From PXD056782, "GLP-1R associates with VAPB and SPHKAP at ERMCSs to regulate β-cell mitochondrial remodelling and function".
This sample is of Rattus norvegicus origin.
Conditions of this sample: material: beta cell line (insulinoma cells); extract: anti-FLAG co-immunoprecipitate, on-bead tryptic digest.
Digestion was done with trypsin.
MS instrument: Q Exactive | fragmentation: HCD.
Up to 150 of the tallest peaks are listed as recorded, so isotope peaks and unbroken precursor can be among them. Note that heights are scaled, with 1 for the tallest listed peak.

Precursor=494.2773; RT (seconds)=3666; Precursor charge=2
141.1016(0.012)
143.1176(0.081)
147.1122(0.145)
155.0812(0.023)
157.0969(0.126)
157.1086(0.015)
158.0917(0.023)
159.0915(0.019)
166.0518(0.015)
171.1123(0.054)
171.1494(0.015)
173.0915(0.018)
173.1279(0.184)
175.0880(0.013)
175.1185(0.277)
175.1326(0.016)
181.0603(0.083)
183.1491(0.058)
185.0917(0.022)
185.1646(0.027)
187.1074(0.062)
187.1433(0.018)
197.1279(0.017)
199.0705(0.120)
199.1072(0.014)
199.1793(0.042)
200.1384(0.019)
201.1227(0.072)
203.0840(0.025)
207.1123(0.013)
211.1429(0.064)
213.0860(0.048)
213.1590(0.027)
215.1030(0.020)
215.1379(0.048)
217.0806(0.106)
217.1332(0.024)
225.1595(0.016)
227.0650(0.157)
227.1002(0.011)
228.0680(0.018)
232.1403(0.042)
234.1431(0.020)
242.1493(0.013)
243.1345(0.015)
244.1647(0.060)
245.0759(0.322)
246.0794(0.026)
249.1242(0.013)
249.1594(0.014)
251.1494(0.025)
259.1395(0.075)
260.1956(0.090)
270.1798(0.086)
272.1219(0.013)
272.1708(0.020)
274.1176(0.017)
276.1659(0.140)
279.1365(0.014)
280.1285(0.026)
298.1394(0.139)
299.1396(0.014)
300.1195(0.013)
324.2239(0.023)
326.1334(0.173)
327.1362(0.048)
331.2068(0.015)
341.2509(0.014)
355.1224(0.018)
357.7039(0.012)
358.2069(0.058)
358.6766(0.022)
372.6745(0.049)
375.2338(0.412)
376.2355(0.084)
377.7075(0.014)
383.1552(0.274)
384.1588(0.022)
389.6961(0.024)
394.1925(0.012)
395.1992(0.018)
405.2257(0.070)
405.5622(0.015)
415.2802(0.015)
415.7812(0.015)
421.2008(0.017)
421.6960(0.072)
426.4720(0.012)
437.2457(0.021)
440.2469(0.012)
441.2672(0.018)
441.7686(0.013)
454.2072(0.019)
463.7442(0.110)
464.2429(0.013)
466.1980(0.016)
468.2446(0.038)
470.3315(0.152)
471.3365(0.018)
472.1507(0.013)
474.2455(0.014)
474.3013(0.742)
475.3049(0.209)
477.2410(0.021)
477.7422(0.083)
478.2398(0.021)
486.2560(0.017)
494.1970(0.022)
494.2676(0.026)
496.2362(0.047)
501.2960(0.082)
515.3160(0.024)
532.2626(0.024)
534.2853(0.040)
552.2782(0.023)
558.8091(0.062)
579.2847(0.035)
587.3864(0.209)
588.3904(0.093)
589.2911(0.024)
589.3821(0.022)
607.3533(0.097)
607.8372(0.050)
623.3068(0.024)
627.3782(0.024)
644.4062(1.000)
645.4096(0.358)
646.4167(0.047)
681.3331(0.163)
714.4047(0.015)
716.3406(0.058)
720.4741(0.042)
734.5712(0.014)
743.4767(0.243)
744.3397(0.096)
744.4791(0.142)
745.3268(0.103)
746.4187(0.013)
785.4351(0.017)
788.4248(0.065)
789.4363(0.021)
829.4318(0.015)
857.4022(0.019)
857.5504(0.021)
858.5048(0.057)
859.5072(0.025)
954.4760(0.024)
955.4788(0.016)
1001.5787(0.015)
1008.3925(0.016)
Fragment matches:
- y1+ +R, 175.1185
- y2+ +T, 276.1659
- y3+ +V, 375.2338
- y4+ +V, 474.3013
- y5+ +L, 587.3864
- y6+ +G, 644.4062
- y7+ +V, 743.4767
- y8+ +D, 858.5048
- b2+ +ED, 245.0759
- y1-H2O+, 157.1086
- y1-NH3+, 158.0917
- y2-NH3+, 259.1395
- y3-NH3+, 358.2069
- y6-NH3+, 627.3782
- b2-H2O+, 227.0650
- b3-H2O+, 326.1334
- b4-H2O+, 383.1552
- b5-H2O+, 496.2362
- a2+, 217.0806
- GL-CO internal, 143.1176
- VG internal, 157.0969
- GL internal, 171.1123
- VT-CO internal, 173.1279
- LV-CO internal, 185.1646
- DV-CO internal, 187.1074
- VT internal, 201.1227
- LV internal, 213.1590
- DV internal, 215.1030
- VGL internal, 270.1798
- DVG internal, 272.1219
- b2-H2O+ iso1, 228.0680
- b2+ iso1, 246.0794
- b3-H2O+ iso1, 327.1362
- y3+ iso1, 376.2355
- b4-H2O+ iso1, 384.1588
- y4+ iso1, 475.3049
- y5+ iso1, 588.3904
- y6+ iso1, 645.4096
- y6+ iso2, 646.4167
- y7+ iso1, 744.4791
- y8+ iso1, 859.5072
Interpretation: EDVGLVVTR
Estimated confidence: firm
Other possibilities: none close
Elemental formula: C42H74N12O15; Calculated monoisotopic mass: 986.5397 Da; Error: +0.4 ppm; Intensity explained: 62%; Bond coverage: 8 of 8; Taxon: Rattus norvegicus; Order not fixed by the main ion series: none